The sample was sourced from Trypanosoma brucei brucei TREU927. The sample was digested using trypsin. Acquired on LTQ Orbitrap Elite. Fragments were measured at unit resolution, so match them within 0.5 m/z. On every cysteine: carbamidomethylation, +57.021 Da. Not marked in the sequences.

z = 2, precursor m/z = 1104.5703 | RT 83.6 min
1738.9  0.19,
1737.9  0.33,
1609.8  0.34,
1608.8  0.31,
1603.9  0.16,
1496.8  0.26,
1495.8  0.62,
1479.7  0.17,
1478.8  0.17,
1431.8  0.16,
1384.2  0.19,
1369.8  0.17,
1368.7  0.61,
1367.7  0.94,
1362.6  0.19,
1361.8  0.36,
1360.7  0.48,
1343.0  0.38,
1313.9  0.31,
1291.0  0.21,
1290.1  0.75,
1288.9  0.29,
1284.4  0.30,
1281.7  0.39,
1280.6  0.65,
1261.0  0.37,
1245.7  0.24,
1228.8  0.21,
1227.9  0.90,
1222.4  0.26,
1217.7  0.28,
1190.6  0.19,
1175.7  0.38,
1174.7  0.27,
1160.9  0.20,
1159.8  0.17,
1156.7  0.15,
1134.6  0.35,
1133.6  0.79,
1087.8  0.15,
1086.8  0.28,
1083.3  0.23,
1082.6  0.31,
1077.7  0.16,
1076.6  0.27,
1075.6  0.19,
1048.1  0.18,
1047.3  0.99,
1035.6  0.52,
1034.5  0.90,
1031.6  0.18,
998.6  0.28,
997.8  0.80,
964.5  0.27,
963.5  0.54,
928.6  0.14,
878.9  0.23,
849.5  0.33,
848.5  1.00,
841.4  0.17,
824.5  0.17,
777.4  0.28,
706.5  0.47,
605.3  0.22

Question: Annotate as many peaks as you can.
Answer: y5 at 605.3, y6 at 706.5, y7 at 777.4, b7-NH3 at 824.5, b7 at 841.4, y8 at 848.5, y8 isotope at 849.5, b8 at 928.6, y9 at 963.5, y9 isotope at 964.5, y18 2+ at 997.8, y10 at 1034.5, y10 isotope at 1035.6, y19 2+ at 1047.3, b9 at 1075.6, y11 at 1133.6, y11 isotope at 1134.6, b10-H2O at 1156.7, b10 at 1174.7, b11 at 1245.7, y12 at 1280.6, y12 isotope at 1281.7, b12 at 1360.7, b12 isotope at 1361.8, y13 at 1367.7, y13 isotope at 1368.7, b13 at 1431.8, y14-NH3 at 1478.8, y14-NH3 isotope at 1479.7, y14 at 1495.8, y14 isotope at 1496.8, b15 at 1603.9, y15 at 1608.8, y15 isotope at 1609.8, y16 at 1737.9, y16 isotope at 1738.9

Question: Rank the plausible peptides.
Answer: DVKQELQSFVADAATTLESR
Estimated probability: 0.90

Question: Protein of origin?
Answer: Uncharacterized protein (Tb11.01.2370, Q383L9), residues 274 to 293.

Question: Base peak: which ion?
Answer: What appears at m/z 848.5 is y8, namely the last 8 residues (AATTLESR), charge 1+.